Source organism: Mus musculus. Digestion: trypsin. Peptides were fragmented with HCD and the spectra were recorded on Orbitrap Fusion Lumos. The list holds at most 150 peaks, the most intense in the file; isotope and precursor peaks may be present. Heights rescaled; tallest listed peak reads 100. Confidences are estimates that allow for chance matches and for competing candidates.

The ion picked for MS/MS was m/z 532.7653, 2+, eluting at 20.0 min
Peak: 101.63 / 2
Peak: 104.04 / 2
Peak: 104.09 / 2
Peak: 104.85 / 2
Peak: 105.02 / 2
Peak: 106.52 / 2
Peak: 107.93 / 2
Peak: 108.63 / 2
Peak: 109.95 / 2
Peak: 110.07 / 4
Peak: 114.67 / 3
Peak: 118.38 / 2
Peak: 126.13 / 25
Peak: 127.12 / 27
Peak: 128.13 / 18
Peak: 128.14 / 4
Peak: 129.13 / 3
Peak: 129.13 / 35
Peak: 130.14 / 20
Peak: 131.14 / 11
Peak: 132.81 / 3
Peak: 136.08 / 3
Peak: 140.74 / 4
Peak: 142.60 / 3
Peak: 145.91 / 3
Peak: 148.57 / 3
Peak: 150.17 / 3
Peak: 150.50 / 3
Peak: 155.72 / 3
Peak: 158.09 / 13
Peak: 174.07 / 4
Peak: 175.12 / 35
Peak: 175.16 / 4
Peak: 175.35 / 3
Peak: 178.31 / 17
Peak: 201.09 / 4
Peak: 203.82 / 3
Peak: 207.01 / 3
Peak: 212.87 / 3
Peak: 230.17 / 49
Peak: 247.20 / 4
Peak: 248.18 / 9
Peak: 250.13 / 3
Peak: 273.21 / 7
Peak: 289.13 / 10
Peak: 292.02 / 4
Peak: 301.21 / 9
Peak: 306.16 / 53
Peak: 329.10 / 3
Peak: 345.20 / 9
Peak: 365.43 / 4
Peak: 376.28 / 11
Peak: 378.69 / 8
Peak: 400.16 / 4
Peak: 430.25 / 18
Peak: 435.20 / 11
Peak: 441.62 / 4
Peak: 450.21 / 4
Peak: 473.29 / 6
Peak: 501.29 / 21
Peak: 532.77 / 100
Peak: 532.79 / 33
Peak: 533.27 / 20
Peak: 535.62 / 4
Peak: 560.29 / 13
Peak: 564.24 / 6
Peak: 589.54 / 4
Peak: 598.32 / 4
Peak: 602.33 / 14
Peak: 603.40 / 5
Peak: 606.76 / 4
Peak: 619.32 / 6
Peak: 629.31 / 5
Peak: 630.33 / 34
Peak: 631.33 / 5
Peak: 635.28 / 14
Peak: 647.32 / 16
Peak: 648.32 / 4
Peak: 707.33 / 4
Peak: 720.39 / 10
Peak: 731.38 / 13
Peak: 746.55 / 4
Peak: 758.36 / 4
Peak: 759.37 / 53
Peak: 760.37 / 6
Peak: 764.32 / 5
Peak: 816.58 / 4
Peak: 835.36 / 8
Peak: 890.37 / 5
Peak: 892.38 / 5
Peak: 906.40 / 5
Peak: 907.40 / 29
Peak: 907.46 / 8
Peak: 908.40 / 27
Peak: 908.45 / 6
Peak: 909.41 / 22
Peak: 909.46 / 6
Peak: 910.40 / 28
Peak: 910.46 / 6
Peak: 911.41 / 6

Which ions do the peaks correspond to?
ion	m/z
y1	175.12
y2	306.16
y3	435.20
y4	564.24
y5	635.28
y6	764.32
b1	301.21
b2	430.25
b3	501.29
b4	630.33
b5	759.37
y1-NH3	158.09
y2-NH3	289.13
a1	273.21
a3	473.29
a4	602.33
a5	731.38
precursor++	532.77
int. EA	201.09
whole tag	230.17
tag reporter	126.13
tag reporter	127.12
tag reporter	128.13
tag reporter	128.14
tag reporter	129.13
tag reporter	129.13
tag reporter	130.14
tag reporter	131.14
precursor++ 13C	533.27
b4 13C	631.33
b5 13C	760.37

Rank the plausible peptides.
(tmt)-AEAEEMR (prob. 0.99)